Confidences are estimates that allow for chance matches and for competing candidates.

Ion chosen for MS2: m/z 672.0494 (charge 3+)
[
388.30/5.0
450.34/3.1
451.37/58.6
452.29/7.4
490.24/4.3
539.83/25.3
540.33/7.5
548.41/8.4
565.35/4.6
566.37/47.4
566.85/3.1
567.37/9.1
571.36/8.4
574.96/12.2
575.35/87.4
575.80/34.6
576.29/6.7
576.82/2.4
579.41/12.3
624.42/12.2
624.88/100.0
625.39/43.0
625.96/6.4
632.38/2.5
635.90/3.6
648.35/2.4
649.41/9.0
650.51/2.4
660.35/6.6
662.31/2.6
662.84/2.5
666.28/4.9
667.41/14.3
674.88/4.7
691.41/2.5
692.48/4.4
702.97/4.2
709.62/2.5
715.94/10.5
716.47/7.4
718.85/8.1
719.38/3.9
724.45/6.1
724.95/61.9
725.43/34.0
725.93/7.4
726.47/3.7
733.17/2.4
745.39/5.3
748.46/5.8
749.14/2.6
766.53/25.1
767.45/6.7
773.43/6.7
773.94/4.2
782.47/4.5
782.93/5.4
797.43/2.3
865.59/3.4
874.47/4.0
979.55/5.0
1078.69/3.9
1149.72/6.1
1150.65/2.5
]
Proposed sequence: (+304.21)-VLDSEMVAVVTDK(+304.21) [confident]
PTMs: a TMTpro tag on the N-terminus and a TMTpro tag on K13
Monoisotopic mass: 2013.1313 Da
Error: -2.5 ppm
Backbone bonds with an ion: 9 of 12
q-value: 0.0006
Stretches of unproven order: V1-D3, E5-M6
Peak labels: b9^2 (624.88) | b8^2 (575.35) | b11^2 (724.95) | y1 (451.37) | y2 (566.37) | b7^2 (539.83) | y4 (766.53) | y3 (667.41) | b11-H2O^2 (715.94) | y3-H2O (649.41) | y2-H2O (548.41) | y1+i (452.29) | y4+i (767.45) | y4-H2O (748.46) | b6 (979.55) | b4 (719.38) | b7 (1078.69) | y5 (865.59) | b3 (632.38) | y9^2 (648.35) | y3-H2O+i (650.51)

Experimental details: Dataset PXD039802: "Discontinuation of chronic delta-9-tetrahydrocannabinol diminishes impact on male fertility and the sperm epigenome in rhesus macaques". The sample derives from Macaca mulatta. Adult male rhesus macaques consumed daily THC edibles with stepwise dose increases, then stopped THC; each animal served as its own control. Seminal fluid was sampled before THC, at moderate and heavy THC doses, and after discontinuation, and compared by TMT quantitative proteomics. Sample conditions: run type: fraction series; material: seminal fluid; mixed conditions: pre-THC, moderate THC, heavy THC and post-discontinuation samples plus pooled reference. Proteolysis: trypsin. MS/MS acquired on Orbitrap Fusion. MS2 resolution: low (0.5 m/z tolerance).